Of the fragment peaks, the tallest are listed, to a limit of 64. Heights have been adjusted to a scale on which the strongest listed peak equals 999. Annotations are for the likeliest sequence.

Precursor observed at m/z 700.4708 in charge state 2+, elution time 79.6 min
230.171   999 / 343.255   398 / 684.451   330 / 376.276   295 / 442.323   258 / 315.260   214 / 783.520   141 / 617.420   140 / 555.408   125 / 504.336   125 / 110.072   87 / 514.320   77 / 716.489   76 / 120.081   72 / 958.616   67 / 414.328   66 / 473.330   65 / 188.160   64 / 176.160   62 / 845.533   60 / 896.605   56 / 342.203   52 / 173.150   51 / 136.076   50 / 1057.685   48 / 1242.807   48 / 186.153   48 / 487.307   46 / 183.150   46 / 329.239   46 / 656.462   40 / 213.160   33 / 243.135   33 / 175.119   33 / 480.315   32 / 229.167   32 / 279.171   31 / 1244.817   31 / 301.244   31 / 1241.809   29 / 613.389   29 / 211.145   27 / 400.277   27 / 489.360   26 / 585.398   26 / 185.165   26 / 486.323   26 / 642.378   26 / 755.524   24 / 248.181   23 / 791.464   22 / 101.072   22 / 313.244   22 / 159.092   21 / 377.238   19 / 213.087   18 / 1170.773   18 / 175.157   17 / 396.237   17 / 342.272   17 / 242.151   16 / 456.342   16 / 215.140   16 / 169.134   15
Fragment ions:
376.28  y_1
504.34  y_2
617.42  y_3
716.49  y_4
845.53  y_5
958.62  y_6
1057.69  y_7
343.26  b_1
442.32  b_2
555.41  b_3
684.45  b_4
783.52  b_5
896.61  b_6
486.32  y_2-H2O
487.31  y_2-NH3
315.26  a_1
414.33  a_2
755.52  a_5
185.17  internal-VL-CO
213.16  internal-VL
215.14  internal-LE-CO
242.15  internal-LQ
243.14  internal-LE
342.20  internal-VLE
101.07  Q immonium
230.17  intact tag
Peptide matches:
1. [TMT6plex]-LVLEVLQK[TMT6plex] (almost certain, 99%)
PTMs: a TMT 6/10/11-plex tag on the N-terminus and a TMT 6/10/11-plex tag on K8
Calculated monoisotopic mass: 1398.9216 Da
Mass error: +3.9 ppm
Matched intensity: 73%
Bonds covered: 7 of 7
Protein match: Centromere/kinetochore protein zw10 homolog (Zw10, O54692)
Location: 298-305
Precursor neutral mass: 1398.927 Da
Order not fixed by the main ion series: none

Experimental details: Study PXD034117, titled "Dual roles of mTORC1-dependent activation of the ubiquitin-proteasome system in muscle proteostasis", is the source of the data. The sample comes from Mus musculus. The sample: material: skeletal muscle. The digesting enzyme was trypsin. Acquisition was done on Q Exactive HF.